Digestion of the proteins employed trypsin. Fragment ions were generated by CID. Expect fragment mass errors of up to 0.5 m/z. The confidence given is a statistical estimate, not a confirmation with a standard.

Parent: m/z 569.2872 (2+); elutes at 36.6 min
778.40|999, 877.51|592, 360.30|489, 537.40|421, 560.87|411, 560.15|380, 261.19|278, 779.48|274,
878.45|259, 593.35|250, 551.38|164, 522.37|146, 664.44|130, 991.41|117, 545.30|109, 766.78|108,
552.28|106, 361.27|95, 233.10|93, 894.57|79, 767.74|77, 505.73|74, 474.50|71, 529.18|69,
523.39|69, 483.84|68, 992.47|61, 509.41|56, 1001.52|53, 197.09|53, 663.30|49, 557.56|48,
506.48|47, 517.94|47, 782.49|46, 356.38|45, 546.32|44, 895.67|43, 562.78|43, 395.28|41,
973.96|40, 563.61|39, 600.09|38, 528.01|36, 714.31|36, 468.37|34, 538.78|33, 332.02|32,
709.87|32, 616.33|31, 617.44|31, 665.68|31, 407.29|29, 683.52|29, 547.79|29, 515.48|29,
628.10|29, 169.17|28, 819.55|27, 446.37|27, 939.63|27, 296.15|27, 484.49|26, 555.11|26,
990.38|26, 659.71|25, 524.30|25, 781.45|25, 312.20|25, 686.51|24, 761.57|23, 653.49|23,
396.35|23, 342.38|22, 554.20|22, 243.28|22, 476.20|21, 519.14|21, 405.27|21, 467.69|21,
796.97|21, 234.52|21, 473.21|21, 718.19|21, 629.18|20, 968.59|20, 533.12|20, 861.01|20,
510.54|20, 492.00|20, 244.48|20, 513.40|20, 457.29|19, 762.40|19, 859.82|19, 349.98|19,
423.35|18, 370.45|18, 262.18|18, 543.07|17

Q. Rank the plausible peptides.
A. M(ox)LVNAADM(ox)LK
Confidence in the match: firm

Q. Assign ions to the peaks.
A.
- a2, 233.10
- b2, 261.19
- b3, 360.30
- b3 isotope, 361.27
- y3, 407.29
- a4, 446.37
- b4-NH3, 457.29
- y4, 522.37
- y4 isotope, 523.39
- b5, 545.30
- b5 isotope, 546.32
- precursor-H2O 2+, 560.15
- y5, 593.35
- b6, 616.33
- y6, 664.44
- y7, 778.40
- y7 isotope, 779.48
- y8, 877.51
- b8, 878.45
- b9, 991.41
- b9 isotope, 992.47

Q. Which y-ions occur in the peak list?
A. y3, y4, y5, y6, y7 and y8.

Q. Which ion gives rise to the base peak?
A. The peak at m/z 778.40 is assigned to y7, which represents the last 7 residues (NAADMLK), charge 1+.

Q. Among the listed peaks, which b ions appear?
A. b2, b3, b5, b6, b8 and b9.

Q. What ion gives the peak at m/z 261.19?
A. m/z 261.19 is identified as b2, representing the first 2 residues (ML), charge 1+.